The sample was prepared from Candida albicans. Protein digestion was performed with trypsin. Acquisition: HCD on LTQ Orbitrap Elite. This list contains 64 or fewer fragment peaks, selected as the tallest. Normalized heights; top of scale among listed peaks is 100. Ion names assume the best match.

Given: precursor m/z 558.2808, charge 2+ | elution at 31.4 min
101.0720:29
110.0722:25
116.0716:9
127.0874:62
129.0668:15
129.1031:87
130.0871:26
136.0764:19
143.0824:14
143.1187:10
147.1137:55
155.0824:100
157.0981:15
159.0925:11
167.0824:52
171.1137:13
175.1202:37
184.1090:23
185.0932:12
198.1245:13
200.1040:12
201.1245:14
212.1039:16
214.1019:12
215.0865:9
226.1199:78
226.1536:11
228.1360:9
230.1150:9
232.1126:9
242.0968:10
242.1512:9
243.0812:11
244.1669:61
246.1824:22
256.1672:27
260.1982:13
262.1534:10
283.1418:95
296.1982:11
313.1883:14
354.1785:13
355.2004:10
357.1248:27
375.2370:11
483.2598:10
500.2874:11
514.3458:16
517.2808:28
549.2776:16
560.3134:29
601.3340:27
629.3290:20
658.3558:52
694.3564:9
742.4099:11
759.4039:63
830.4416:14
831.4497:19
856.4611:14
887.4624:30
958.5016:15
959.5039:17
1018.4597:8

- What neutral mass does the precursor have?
  1114.547 Da, obtained as 2 × (m/z − 1.00728).

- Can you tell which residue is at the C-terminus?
  Lysine, written K.

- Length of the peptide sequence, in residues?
  9 amino acid residues.

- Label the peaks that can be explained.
  101.0720 is a1, 129.1031 is y1-H2O, 130.0871 is y1-NH3, 147.1137 is y1, 232.1126 is a2, 242.0968 is b2-H2O, 243.0812 is b2-NH3, 244.1669 is y2, 354.1785 is internal-QQP, 355.2004 is y3-NH3, 357.1248 is b3-NH3, 483.2598 is y4-NH3, 500.2874 is y4, 549.2776 is precursor-H2O++, 629.3290 is y5, 742.4099 is y6, 856.4611 is y7

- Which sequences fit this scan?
  1. QMNLEQQPK (confidence 99%)

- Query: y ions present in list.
  y1, y2, y4, y5, y6 and y7.